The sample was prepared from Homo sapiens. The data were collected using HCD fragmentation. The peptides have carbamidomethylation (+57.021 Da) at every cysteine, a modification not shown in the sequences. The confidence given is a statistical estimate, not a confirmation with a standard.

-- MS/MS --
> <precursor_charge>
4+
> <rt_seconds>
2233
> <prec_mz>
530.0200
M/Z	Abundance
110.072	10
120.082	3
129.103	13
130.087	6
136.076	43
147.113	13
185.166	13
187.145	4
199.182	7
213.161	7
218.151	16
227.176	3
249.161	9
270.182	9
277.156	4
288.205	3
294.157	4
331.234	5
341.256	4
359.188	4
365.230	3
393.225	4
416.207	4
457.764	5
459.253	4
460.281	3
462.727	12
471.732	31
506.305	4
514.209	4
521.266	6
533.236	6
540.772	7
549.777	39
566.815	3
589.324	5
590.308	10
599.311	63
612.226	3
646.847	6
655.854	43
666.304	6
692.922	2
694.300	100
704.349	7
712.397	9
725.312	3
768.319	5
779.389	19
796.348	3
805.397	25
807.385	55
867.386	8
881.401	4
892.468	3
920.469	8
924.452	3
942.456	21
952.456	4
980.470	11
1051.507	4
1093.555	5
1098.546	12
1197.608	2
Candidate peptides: {"RAMGDYLIVGVHTDEEIAK": "high"}
Calculated mass: 2116.0623 Da; Intensity explained: 88%; Protein: Ethanolamine-phosphate cytidylyltransferase (PCYT2, Q99447); Residues: 46-64; Organism: Homo sapiens; Observed mass: 2116.051 Da; Residues whose order the peaks leave open: R1-M3, D5-Y6
Fragment ions: b6 at 694.300, y11 2+ at 599.311, b7 at 807.385, Y immonium at 136.076, y12 2+ at 655.854, y10 2+ at 549.777, y8 2+ at 471.732, y7 at 805.397, y8 at 942.456, a7 at 779.389, y2 at 218.151, int(IV-CO) at 185.166, y1-H2O at 129.103, y1 at 147.113, y10 at 1098.546, y8-H2O 2+ at 462.727, H immonium at 110.072, y11-H2O 2+ at 590.308, int(YL-CO) at 249.161, y13 2+ at 712.397, int(IVG) at 270.182, b8 at 920.469, int(IV) at 213.161, y6 at 704.349, int(LI-CO) at 199.182, y10-H2O 2+ at 540.772, y1-NH3 at 130.087, y9 2+ at 521.266, a6 at 666.304, y12-H2O 2+ at 646.847, y5 at 589.324, y3 at 331.234, int(VGVH) at 393.225, int(YL) at 277.156, int(GVH) at 294.157, b4 at 416.207, b3 at 359.188, b5-NH3 at 514.209, int(LI) at 227.176, y4 at 460.281, y8-H2O at 924.452, a8 at 892.468, y11 at 1197.608